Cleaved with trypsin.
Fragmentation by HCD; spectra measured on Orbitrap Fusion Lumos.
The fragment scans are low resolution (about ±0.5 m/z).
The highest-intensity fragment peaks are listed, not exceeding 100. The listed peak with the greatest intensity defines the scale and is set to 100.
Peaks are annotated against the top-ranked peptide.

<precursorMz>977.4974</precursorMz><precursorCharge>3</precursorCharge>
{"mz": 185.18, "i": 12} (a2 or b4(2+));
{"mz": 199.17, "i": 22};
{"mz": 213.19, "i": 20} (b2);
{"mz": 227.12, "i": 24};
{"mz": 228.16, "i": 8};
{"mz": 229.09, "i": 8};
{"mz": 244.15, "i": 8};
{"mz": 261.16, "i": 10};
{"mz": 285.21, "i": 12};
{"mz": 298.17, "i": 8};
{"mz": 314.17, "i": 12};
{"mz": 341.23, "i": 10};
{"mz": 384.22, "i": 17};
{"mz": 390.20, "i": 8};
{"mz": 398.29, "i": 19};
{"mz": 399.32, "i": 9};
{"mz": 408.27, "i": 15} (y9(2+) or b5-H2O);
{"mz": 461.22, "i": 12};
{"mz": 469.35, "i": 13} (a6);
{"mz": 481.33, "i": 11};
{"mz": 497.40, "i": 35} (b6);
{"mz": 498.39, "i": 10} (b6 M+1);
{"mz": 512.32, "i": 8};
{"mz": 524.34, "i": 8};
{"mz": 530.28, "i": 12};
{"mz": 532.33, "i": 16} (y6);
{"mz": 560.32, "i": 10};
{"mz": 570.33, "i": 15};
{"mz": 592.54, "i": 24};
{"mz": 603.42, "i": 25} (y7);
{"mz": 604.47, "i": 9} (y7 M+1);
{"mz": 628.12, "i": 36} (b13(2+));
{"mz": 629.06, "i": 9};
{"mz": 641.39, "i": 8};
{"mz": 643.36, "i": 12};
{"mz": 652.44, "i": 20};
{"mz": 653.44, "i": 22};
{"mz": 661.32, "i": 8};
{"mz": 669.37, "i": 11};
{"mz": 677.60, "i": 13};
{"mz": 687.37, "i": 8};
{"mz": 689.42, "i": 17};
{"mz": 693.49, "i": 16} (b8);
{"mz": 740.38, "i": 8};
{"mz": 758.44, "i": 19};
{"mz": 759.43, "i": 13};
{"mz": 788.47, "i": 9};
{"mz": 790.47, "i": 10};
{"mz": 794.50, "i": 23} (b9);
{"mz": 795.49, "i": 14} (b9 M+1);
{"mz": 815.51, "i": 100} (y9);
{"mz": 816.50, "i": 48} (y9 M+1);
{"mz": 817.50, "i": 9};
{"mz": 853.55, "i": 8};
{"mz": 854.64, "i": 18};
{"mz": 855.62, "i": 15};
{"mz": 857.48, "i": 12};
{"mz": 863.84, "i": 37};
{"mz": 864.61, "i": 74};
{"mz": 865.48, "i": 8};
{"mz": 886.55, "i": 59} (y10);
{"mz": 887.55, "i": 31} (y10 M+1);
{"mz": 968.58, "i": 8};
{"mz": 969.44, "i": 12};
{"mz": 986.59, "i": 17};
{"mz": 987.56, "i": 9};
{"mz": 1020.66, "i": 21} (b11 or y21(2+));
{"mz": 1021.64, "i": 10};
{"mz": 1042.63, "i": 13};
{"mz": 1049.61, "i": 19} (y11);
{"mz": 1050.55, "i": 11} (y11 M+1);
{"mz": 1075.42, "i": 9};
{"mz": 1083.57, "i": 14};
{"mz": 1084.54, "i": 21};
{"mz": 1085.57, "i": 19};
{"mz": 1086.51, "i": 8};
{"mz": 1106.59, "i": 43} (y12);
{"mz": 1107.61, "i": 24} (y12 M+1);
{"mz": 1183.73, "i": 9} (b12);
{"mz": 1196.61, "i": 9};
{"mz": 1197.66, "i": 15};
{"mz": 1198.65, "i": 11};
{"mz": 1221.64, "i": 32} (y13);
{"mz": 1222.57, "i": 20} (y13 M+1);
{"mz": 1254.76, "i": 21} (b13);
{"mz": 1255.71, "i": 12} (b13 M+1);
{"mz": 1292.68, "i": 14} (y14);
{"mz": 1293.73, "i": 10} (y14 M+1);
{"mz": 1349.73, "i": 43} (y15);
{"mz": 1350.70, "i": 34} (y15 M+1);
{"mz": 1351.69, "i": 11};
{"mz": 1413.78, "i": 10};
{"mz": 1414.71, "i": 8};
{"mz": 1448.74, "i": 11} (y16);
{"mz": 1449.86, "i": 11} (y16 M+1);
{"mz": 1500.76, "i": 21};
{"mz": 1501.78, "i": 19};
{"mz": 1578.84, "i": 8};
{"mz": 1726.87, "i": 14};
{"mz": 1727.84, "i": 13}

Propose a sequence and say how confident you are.
1. VIVGGAPVTPEYAVEVGADGYAPDAGSAAVK - 99%

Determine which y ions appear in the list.
y6, y7, y9, y10, y11, y12, y13, y14, y15 and y16.

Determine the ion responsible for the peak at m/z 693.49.
Assignment for m/z 693.49: b8, i.e. the first 8 residues (VIVGGAPV), charge 1+.

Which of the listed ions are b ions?
b2, b6, b8, b9, b12 and b13.

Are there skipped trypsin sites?
There are none.